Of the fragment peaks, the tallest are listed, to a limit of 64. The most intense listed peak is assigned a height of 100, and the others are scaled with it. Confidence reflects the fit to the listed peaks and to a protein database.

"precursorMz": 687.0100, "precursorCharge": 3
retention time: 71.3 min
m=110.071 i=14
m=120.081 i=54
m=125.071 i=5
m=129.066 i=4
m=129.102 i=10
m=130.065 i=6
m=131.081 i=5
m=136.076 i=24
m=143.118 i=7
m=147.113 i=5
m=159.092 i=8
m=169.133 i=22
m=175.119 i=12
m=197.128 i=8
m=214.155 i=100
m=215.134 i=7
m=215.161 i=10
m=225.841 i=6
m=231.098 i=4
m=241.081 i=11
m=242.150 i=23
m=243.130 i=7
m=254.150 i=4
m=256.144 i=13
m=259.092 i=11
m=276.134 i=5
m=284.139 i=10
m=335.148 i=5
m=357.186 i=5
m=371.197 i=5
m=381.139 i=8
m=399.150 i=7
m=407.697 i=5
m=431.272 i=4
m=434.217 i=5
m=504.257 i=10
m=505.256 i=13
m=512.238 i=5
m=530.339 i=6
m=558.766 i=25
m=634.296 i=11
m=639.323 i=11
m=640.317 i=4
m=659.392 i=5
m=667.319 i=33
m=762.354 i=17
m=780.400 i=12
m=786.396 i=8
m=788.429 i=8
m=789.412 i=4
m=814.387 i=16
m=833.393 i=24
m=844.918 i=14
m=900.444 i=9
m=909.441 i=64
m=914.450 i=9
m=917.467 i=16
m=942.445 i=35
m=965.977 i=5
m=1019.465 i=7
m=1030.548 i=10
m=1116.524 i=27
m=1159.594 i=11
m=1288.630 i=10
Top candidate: [Carbamidomethyl]-AIEEGTLEEIEEEVRQK
Estimated probability: 0.80
Next best: anything else [0.20]
Measured neutral mass: 2058.008 Da
Fragment ions:
m/z 129.066: b1
m/z 129.102: y1-H2O
m/z 147.113: y1
m/z 214.155: a2
m/z 242.150: b2
m/z 371.197: b3
m/z 431.272: y3
m/z 530.339: y4
m/z 659.392: y5
m/z 780.400: y13^2+
m/z 788.429: y6
m/z 844.918: y14^2+
m/z 900.444: b8
m/z 909.441: y15^2+
m/z 917.467: y7
m/z 965.977: y16^2+
m/z 1030.548: y8
m/z 1159.594: y9
m/z 1288.630: y10

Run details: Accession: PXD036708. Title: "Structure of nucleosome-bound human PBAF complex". The sample was prepared from Homo sapiens. Sample details: strain: Expi293F; material: purified recombinant PBAF complex bound to acetylated nucleosome; treatment: DSS cross-linking with ADP-BeF3. enzyme=trypsin. Instrument used: Q Exactive. Fragmentation used: HCD.